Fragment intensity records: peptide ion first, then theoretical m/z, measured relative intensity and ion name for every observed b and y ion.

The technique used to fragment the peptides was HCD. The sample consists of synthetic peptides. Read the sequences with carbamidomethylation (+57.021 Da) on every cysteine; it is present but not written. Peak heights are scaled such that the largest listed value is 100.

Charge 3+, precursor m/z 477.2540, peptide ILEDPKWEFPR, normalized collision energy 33
175.119  4 y(1) / 227.175  16 b(2) / 272.172  8 y(2) / 356.218  1 b(3) / 367.685  1 y(5)++ / 419.240  17 y(3) / 431.732  17 y(6)++ / 471.245  4 b(4) / 480.259  100 y(7)++ / 537.772  5 y(8)++ /
548.283  22 y(4) / 602.293  9 y(9)++ / 628.322  1 b(10)++ / 658.835  19 y(10)++ / 734.362  70 y(5) / 862.457  9 y(6) / 959.510  11 y(7) / 1074.537  2 y(8) / 1203.579  1 y(9)

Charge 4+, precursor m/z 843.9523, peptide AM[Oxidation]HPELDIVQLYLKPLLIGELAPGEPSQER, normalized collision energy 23
175.119  1 y(1) / 304.162  1 y(2) / 308.656  1 y(5)++ / 356.139  1 b(3) / 373.177  1 y(6)++ / 450.215  55 y(8)++ / 462.218  1 b(8)++ / 485.733  9 y(9)++ / 511.752  2 b(9)++ / 519.252  1 y(4) /
575.782  6 b(10)++ / 616.305  16 y(5) / 632.324  9 b(11)++ / 664.373  2 b(17)+++ / 695.318  1 b(6) / 702.067  3 b(18)+++ / 713.855  5 b(12)++ / 721.075  4 b(19)+++ / 745.348  2 y(6) / 764.089  4 b(20)+++ /
770.397  3 b(13)++ / 801.783  2 b(21)+++ / 802.369  6 y(7) / 810.345  1 b(7) / 825.462  1 b(22)+++ / 834.445  2 b(14)++ / 882.971  1 b(15)++ / 899.422  100 y(8) / 923.429  4 b(8) / 939.513  4 b(16)++ /
970.459  11 y(9) / 996.055  17 b(17)++ / 1006.557  1 y(27)+++ / 1022.498  3 b(9) / 1052.597  11 b(18)++ / 1081.108  6 b(19)++ / 1083.543  2 y(10) / 1145.629  37 b(20)++ / 1150.556  3 b(10) / 1202.171  5 b(21)++ /
1237.690  11 b(22)++ / 1263.640  4 b(11) / 1426.703  2 b(12) / 1539.788  3 b(13) / 1667.883  1 b(14) / 1764.935  1 b(15)

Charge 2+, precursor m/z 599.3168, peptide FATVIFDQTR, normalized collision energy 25
175.119  2 y(1) / 219.113  26 b(2) / 276.167  3 y(2) / 320.160  22 b(3) / 390.206  7 y(6)++ / 404.225  8 y(3) / 419.229  13 b(4) / 439.740  1 y(7)++ / 490.264  7 y(8)++ / 519.252  18 y(4) /
525.783  1 y(9)++ / 532.313  7 b(5) / 666.321  83 y(5) / 679.381  1 b(6) / 779.405  100 y(6) / 794.408  1 b(7) / 878.473  26 y(7) / 979.521  34 y(8) / 1023.515  1 b(9) / 1050.558  5 y(9)

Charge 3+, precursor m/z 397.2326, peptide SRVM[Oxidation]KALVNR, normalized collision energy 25
175.119  25 y(1) / 251.161  5 y(4)++ / 289.162  16 y(2) / 309.673  6 b(5)++ / 345.192  40 b(6)++ / 388.230  73 y(3) / 401.734  8 b(7)++ / 490.244  28 b(4) / 501.314  100 y(4) / 572.352  45 y(5) /
618.339  19 b(5)

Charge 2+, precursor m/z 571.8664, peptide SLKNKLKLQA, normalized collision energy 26
201.123  2 b(2) / 218.114  6 y(2) / 329.218  2 b(3) / 331.198  4 y(3) / 443.261  5 b(4) / 459.293  5 y(4) / 463.313  3 b(8)++ / 471.808  20 y(8)++ / 527.343  26 b(9)++ / 528.350  4 y(9)++ /
572.377  100 y(5) / 684.440  4 b(6) / 700.472  4 y(6) / 812.535  4 b(7) / 814.515  13 y(7) / 925.619  12 b(8) / 942.609  5 y(8)

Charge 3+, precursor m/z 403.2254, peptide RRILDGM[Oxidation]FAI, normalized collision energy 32
132.102  22 y(1) / 157.108  1 b(2)++ / 203.139  3 y(2) / 270.192  2 b(4)++ / 327.706  39 b(5)++ / 356.217  79 b(6)++ / 429.734  100 b(7)++ / 503.269  20 b(8)++ / 538.787  3 b(9)++ / 654.405  1 b(5) /
711.426  3 b(6) / 858.461  3 b(7)

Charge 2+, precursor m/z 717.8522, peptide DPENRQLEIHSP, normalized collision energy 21
203.103  2 y(2) / 340.162  2 y(3) / 453.246  2 y(4) / 547.291  2 y(9)++ / 616.805  23 b(10)++ / 660.321  100 b(11)++ / 660.339  100 y(11)++ / 982.459  3 b(8) / 1095.543  4 b(9) / 1232.602  2 b(10)

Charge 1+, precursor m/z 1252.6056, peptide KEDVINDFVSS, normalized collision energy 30
258.145  13 b(2) / 373.172  26 b(3) / 472.240  43 b(4) / 585.324  83 b(5) / 668.289  6 y(6) / 699.367  29 b(6) / 781.373  5 y(7) / 814.394  99 b(7) / 961.463  75 b(8) / 1060.531  100 b(9) /
1147.563  21 b(10)

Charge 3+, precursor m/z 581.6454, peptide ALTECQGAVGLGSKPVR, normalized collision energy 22
175.119  1 y(1) / 185.128  26 b(2) / 286.176  9 b(3) / 322.198  1 y(6)++ / 371.240  1 y(3) / 378.740  1 y(7)++ / 407.251  4 y(8)++ / 415.219  3 b(4) / 456.785  2 y(9)++ / 492.303  1 y(10)++ /
499.335  1 y(4) / 520.814  14 y(11)++ / 575.249  2 b(5) / 584.844  16 y(12)++ / 586.367  1 y(5) / 643.389  2 y(6) / 664.859  48 y(13)++ / 703.308  1 b(6) / 729.380  37 y(14)++ / 760.329  1 b(7) /
779.904  100 y(15)++ / 784.909  1 b(16)++ / 813.494  1 y(8) / 831.367  1 b(8) / 836.446  1 y(16)++ / 912.562  1 y(9) / 930.435  1 b(9) / 987.456  1 b(10) / 1040.621  1 y(11)

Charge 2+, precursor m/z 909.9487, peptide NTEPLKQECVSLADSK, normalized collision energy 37
147.113  23 y(1) / 216.098  66 b(2) / 234.145  100 y(2) / 345.140  15 b(3) / 349.172  41 y(3) / 420.209  40 y(4) / 533.293  20 y(5) / 550.756  3 b(9)++ / 555.277  4 b(5) / 620.325  37 y(6) /
632.814  11 y(11)++ / 683.372  3 b(6) / 689.356  4 y(12)++ / 719.393  10 y(7) / 737.882  21 y(13)++ / 811.431  7 b(7) / 879.424  20 y(8) / 940.473  7 b(8) / 1008.467  22 y(9) / 1100.504  5 b(9) /
1136.525  22 y(10) / 1264.620  19 y(11) / 1377.704  6 y(12) / 1474.757  19 y(13)

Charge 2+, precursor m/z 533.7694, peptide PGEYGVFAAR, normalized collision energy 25
155.081  37 b(2) / 175.119  6 y(1) / 246.156  5 y(2) / 284.124  65 b(3) / 317.193  10 y(3) / 447.187  32 b(4) / 464.262  40 y(4) / 504.209  7 b(5) / 563.330  17 y(5) / 603.277  15 b(6) /
620.352  95 y(6) / 750.346  5 b(7) / 783.415  74 y(7) / 821.383  2 b(8) / 912.457  42 y(8) / 969.479  100 y(9)

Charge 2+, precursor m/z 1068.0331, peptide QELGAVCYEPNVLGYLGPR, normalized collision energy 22
258.108  7 b(2) / 272.172  5 y(2) / 329.193  21 y(3) / 371.193  11 b(3) / 428.214  2 b(4) / 442.277  10 y(4) / 499.251  17 b(5) / 598.320  30 b(6) / 605.341  5 y(5) / 662.362  23 y(6) /
758.350  11 b(7) / 769.377  3 y(13)++ / 775.446  22 y(7) / 818.911  5 y(14)++ / 882.941  9 y(16)++ / 921.413  10 b(8) / 939.483  34 y(17)++ / 1004.004  2 y(18)++ / 1050.456  35 b(9) / 1085.610  100 y(10) /
1214.653  38 y(11) / 1360.620  7 b(12) / 1377.716  31 y(12) / 1473.704  8 b(13) / 1530.726  2 b(14) / 1537.747  76 y(13) / 1636.815  27 y(14) / 1693.789  2 b(15) / 1707.852  6 y(15) / 1764.874  11 y(16) /
1806.873  5 b(16)